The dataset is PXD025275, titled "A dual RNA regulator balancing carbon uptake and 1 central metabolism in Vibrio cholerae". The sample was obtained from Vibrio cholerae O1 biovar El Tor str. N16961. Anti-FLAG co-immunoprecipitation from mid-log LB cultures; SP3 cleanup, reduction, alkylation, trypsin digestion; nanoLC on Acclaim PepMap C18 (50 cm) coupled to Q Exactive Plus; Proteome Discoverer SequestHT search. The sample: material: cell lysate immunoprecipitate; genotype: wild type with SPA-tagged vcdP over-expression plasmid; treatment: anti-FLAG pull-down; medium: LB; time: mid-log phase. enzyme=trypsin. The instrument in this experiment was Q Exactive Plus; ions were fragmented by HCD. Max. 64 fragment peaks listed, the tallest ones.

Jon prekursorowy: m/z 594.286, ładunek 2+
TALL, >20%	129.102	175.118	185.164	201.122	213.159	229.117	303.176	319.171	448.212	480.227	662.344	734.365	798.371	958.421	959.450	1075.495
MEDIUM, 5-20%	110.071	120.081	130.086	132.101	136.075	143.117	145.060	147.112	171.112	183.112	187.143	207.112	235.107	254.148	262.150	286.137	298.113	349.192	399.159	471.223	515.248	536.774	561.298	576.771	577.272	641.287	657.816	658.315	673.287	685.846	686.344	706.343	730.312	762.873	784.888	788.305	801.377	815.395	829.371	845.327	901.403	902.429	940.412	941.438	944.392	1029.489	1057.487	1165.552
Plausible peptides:
#1 DLGSH(+15.99)TLEGSR (0.90)
Chemical formula: C47H78N16O20
Explained intensity: 52%
Protein: Glutamate decarboxylase, putative (VC_1149, Q9KSV7)
Location: 374-384
Measured neutral mass: 1186.557 Da
Annotation:
Imm-H	110.071
int. LG-CO	143.117
int. GS	145.060
int. LG	171.112
y1	175.118
a2	201.122
b2	229.117
y2	262.150
b3	286.137
int. GSH(+15.99)	298.113
y3	319.171
int. GSH(+15.99)T	399.159
y4	448.212
y9-H2O++	471.223
y9++	480.227
y10++	536.774
y5	561.298
y6	662.344
y7-NH3	798.371
y7	815.395
y8	902.429
y9-H2O	941.438
y9	959.450